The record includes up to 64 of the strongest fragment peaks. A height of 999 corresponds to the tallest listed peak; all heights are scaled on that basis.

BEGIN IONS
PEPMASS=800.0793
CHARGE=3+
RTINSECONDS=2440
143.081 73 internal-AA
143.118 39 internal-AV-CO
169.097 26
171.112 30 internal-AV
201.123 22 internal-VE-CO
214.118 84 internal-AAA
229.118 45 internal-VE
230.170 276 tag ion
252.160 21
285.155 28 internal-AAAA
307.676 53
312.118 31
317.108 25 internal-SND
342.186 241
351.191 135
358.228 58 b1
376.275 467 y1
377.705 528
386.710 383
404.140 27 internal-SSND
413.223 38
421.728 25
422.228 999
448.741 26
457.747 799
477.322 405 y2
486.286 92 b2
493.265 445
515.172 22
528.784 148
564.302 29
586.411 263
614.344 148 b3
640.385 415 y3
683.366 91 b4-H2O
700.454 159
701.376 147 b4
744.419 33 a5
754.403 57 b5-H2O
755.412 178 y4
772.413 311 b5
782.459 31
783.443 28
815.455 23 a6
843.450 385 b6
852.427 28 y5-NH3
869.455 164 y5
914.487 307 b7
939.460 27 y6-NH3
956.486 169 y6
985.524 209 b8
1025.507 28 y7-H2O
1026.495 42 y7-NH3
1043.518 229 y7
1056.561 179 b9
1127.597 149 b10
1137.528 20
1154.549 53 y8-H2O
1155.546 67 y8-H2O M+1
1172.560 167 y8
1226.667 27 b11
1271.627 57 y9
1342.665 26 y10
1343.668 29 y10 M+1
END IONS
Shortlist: {"(tmt)-QQQSAAAAAAVESSNDYTK(tmt)": "almost certain"}
Mods: a TMT 6/10/11-plex tag on the N-terminus and a TMT 6/10/11-plex tag on K19
Theoretical neutral mass: 2397.2178 Da
Precursor error: -0.7 ppm
Bond coverage: 18 of 18
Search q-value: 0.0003

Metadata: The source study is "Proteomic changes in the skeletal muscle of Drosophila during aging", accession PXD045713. The sample was taken from Drosophila melanogaster. The digesting enzyme was trypsin. For these measurements the instrument was Orbitrap Fusion and fragmentation was done by HCD.